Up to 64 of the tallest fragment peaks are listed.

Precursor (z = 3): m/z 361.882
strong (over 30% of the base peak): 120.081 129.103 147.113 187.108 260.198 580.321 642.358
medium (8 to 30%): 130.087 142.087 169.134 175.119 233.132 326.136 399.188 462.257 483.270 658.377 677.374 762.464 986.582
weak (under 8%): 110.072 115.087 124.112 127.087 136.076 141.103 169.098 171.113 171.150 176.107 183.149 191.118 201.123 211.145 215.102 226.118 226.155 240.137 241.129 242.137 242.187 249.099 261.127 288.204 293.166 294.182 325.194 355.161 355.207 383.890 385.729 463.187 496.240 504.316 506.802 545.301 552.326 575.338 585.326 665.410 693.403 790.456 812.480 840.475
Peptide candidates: {"PTRPQPLFK": "very strong"}
Theoretical neutral mass: 1082.6237 Da
Bond coverage: 6 of 8
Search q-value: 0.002
Protein match: CTP synthase (pyrG, P13242)
Position in protein: 514-522
Taxon: Bacillus subtilis
Annotated peaks: 129.103: y1-18; 147.113: y1; 120.081: imm F; 580.321: b5; 130.087: y1-17; 986.582: y8; 762.464: a7; 483.270: int(TRPQ); 677.374: b6; 294.182: y2; 552.326: a5; 790.456: b7; 504.316: y4; 171.113: a2; 355.207: b3

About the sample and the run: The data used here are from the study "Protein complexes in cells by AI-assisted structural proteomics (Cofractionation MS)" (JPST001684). Species: Bacillus subtilis subsp. subtilis str. 168. The sample: strain: 168. enzyme=trypsin. The instrument was Q Exactive.